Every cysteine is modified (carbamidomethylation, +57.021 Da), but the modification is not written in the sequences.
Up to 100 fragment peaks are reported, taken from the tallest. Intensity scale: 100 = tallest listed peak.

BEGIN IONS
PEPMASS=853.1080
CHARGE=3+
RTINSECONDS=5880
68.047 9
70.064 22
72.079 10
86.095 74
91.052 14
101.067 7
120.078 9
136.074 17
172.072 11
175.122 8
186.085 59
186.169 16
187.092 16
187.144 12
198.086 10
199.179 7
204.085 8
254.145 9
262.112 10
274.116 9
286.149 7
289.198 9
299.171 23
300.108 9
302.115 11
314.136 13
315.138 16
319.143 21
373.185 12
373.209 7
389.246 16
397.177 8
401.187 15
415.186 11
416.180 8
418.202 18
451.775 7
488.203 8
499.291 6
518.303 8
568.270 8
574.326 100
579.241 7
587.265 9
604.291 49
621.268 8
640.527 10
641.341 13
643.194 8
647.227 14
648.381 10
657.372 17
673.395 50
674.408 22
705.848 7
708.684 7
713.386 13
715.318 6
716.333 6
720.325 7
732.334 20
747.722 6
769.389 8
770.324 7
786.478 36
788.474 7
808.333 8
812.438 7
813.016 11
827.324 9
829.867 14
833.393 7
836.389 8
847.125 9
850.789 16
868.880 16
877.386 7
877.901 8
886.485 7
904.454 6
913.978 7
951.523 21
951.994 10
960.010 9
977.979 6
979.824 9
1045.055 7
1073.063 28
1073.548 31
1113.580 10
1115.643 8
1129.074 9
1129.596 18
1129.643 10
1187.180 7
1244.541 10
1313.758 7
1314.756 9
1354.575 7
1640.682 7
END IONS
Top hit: GNFVWQSFDYPTDTLLVGQTLR 0.90
Chemical formula: C118H173N29O35
Mass error: +14.6 ppm
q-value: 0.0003
Observed mass: 2556.302 Da
Fragment ions:
* 70.064 = imm P
* 72.079 = imm V
* 86.095 = imm L/I
* 120.078 = imm F
* 136.074 = imm Y
* 172.072 = b2
* 175.122 = y1
* 302.115 = b3-NH3
* 314.136 = int. PTD
* 319.143 = b3
* 389.246 = y3
* 401.187 = b4-NH3
* 418.202 = b4
* 499.291 = y4-H2O
* 574.326 = y5
* 587.265 = b5-NH3
* 604.291 = b5
* 648.381 = y12-H2O 2+
* 657.372 = y12 2+
* 673.395 = y6
* 715.318 = b6-NH3
* 732.334 = b6
* 786.478 = y7
* 904.454 = y16-H2O 2+
* 1115.643 = y10
* 1244.541 = b10
* 1313.758 = y12
* 1314.756 = y12 isotope
* 1640.682 = b14-H2O

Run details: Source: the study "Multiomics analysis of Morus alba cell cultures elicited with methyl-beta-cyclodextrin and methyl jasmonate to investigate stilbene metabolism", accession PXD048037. Sampled organism(s): Morus alba. The sample: material: suspension culture cells; extract: total protein, phenol extraction, tryptic digest; time: 72 h. Digestion: trypsin. Spectra were recorded on 6550 iFunnel Q-TOF LC/MS using CID fragmentation.